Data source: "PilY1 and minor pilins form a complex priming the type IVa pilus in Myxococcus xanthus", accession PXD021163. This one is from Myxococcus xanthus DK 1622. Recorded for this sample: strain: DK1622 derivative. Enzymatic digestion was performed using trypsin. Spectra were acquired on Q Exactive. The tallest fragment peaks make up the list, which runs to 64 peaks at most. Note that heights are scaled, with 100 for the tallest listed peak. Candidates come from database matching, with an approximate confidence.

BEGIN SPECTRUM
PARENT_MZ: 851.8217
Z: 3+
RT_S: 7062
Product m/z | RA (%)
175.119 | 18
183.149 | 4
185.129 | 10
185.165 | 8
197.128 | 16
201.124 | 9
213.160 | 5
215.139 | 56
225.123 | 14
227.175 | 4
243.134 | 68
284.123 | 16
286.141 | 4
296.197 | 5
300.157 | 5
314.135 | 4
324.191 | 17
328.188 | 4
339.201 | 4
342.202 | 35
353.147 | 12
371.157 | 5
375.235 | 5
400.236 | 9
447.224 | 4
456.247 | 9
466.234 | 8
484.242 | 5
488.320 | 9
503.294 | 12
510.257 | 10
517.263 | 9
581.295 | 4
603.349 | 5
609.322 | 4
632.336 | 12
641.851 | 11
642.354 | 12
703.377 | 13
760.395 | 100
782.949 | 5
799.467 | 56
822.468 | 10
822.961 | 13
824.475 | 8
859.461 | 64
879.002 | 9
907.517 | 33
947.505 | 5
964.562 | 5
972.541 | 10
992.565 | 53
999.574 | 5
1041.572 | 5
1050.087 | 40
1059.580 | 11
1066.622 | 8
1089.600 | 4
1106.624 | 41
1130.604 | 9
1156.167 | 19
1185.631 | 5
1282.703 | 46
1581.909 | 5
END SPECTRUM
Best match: ELVLDGLGIRPLFASIVGAEQVTR
Est. probability: 0.65
Close rivals: ELVLDGLGLRPLFASIVGAEQVTR (0.30)
Peaks accounted for, taking the likeliest candidate: 175.119: y1, 375.235: y3, 503.294: y4, 632.336: y5, 703.377: y6, 760.395: y7, 859.461: y8, 972.541: y9, 1059.580: y10, 1130.604: y11, 822.468: y15++, 879.002: y16++, 907.517: y17++, 992.565: y19++, 1050.087: y20++, 1106.624: y21++, 1156.167: y22++, 243.134: b2, 342.202: b3, 1066.622: b10, 1581.909: b15, 1041.572: y10-H2O, 225.123: b2-H2O, 324.191: b3-H2O, 609.322: b6-H2O, 782.949: b15-NH3++, 215.139: a2, 185.165: internal LV-CO, 201.124: internal SI, 213.160: internal LV, 286.141: internal LDG, 328.188: internal VLD
Probable second peptide in the scan: IAFDLPDTLTAIPGESLPVDITVR [z=3] - 185.129: b2, 447.224: b4, 488.320: y4, 603.349: y5, 799.467: y7, 1282.703: y12